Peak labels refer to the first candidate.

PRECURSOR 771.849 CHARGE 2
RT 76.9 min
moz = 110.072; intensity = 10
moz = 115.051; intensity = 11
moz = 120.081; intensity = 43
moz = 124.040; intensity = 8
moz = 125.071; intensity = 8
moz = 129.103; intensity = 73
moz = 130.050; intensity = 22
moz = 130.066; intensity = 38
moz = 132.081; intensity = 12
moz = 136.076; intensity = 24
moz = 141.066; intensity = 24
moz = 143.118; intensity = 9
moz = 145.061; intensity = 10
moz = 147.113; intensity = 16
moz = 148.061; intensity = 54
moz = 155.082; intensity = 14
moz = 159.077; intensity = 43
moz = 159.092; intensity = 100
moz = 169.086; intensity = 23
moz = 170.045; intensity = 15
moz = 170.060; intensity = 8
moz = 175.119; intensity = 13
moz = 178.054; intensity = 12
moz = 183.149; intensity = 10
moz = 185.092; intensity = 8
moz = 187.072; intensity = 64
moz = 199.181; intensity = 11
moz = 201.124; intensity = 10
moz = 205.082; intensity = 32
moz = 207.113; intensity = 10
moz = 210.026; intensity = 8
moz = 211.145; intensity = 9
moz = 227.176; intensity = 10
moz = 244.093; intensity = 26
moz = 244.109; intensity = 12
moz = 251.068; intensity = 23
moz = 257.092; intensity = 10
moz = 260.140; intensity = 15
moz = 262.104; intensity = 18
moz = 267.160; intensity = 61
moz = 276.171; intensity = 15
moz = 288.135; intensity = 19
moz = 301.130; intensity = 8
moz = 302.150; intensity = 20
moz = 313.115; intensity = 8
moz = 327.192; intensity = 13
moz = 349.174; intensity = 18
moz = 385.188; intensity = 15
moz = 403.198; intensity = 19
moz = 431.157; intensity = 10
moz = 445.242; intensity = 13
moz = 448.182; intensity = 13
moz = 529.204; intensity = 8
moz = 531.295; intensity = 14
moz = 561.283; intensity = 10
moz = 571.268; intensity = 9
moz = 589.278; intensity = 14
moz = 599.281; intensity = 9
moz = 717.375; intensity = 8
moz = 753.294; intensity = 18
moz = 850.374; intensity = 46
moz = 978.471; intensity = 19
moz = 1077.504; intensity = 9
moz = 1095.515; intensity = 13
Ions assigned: y1 (148.061); y2 (205.082); y3 (262.104); y4 (448.182); y8 (850.374); y9 (978.471); b2 (187.072); b3 (244.093); b11 (1095.515); y1-H2O (130.050); b4-H2O (313.115); b11-H2O (1077.504); a2 (159.077); internal WGG (301.130); internal PGF (302.150); internal PGFT (403.198); internal PGFTW (589.278); immonium F (120.081); immonium W (159.092)
Peptide: GEGSSFKPGFTWGGE (99%)
PTMs: none; Calculated monoisotopic mass: 1541.6787 Da; Matched intensity: 45%; Bond coverage: 8 of 14; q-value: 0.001; Cleavage: one end was not made by the enzyme

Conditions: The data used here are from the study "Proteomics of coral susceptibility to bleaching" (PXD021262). Recorded for this sample: organism: Montipora capitata; material: coral tissue and skeletal matrix. Peptides were generated by digestion with trypsin. The spectra come from Q Exactive, and fragmentation was by HCD.